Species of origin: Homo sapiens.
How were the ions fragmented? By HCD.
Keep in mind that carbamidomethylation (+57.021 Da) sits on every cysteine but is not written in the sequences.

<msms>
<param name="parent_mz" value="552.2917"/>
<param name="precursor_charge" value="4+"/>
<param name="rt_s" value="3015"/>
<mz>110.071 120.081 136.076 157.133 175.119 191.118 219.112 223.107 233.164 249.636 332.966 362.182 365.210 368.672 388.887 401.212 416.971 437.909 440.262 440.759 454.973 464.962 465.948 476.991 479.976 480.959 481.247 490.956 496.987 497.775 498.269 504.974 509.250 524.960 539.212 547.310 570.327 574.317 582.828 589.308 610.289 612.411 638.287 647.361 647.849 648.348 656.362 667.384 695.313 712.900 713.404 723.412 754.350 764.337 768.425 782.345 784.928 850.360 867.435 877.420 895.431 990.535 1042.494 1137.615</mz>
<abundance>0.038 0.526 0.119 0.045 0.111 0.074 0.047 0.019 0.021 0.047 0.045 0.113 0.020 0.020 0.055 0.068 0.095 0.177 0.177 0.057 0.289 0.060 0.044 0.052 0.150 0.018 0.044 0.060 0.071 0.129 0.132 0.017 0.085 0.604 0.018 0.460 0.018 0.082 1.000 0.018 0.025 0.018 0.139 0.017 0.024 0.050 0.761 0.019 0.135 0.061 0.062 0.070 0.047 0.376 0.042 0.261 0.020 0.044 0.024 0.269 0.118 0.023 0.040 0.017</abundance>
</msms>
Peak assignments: H immonium = 110.071 | F immonium = 120.081 | y1 = 175.119 | int(FA-CO) = 191.118 | int(FA) = 219.112 | y4(2+) = 249.636 | b3 = 362.182 | y9(3+) = 365.210 | y10(3+) = 388.887 | y3 = 401.212 | y11(3+) = 437.909 | y7(2+) = 440.262 | y4-NH3 = 481.247 | y8(2+) = 497.775 | y4 = 498.269 | b4 = 509.250 | y9(2+) = 547.310 | y10-NH3(2+) = 574.317 | y10(2+) = 582.828 | b5 = 638.287 | y11-H2O(2+) = 647.361 | y11-NH3(2+) = 647.849 | y11(2+) = 656.362 | b6 = 695.313 | y12(2+) = 712.900 | y12(2+) iso1 = 713.404 | y6 = 723.412 | a7 = 754.350 | b7-H2O = 764.337 | b7 = 782.345 | y14(2+) = 784.928 | a8 = 867.435 | b8-H2O = 877.420 | b8 = 895.431 | b9 = 1042.494
Call: (-17.03)-QLHFEGSLFAVDRPKPPER, secure
Theoretical neutral mass: 2205.1331 Da | Precursor mass error: +2.1 ppm | Matched intensity: 74% | Backbone bonds with an ion: 14 of 18 | Source protein: Natural cytotoxicity triggering receptor 1 (NCR1, O76036) | Location: 59-77 | Order not fixed by the main ion series: Q1-H3, P14-K15, P17-E18